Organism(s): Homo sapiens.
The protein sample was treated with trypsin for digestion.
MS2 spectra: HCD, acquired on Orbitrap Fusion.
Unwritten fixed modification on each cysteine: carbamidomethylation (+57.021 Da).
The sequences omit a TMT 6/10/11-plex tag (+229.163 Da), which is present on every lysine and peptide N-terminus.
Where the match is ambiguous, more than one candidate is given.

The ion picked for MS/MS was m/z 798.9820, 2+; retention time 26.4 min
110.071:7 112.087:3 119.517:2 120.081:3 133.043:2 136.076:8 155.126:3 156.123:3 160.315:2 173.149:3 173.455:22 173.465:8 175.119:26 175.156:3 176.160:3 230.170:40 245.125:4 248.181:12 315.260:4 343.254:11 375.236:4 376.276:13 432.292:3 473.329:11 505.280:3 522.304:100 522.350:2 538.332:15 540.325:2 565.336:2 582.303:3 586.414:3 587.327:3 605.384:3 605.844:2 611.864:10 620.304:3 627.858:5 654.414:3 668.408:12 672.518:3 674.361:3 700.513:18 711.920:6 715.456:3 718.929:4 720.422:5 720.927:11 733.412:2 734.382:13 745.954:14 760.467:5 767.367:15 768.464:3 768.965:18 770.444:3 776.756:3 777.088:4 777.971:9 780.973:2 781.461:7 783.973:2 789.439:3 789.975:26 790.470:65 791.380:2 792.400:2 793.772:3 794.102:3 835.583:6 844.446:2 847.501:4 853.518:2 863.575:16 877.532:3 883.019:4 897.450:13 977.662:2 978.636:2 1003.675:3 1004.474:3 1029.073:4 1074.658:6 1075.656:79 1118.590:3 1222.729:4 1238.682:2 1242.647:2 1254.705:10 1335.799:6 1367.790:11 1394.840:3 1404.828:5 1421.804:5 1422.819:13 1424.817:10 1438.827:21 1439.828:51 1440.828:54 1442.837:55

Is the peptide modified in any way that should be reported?
The answer is no.

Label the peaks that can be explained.
175.119,y1
375.236,y3
522.304,y4
734.382,y6
897.450,y7
1254.705,y8
627.858,y8(2+)
343.254,b1
700.513,b2
863.575,b3
1075.656,b5
538.332,b5(2+)
1222.729,b6
611.864,b6(2+)
1335.799,b7
668.408,b7(2+)
711.920,b8(2+)
245.125,y2-NH3
505.280,y4-NH3
620.304,y5-NH3
1404.828,b8-H2O
315.260,a1
672.518,a2
835.583,a3
789.975,precursor-H2O(2+)
790.470,precursor-NH3(2+)
733.412,int(KYPD)
112.087,imm(R-NH3)
120.081,imm(F)
136.076,imm(Y)
230.170,tag ion

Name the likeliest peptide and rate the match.
LKYPDFLSR
Assignment confidence: 99%

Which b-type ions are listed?
b1, b2, b3, b5, b6, b7 and b8.

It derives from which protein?
EF-hand calcium-binding domain-containing protein 6 (EFCAB6, Q5THR3), residues 1232 to 1240.

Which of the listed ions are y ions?
y1, y3, y4, y6, y7 and y8.

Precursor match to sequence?
Theoretical m/z 798.9793; mass error +3.3 ppm.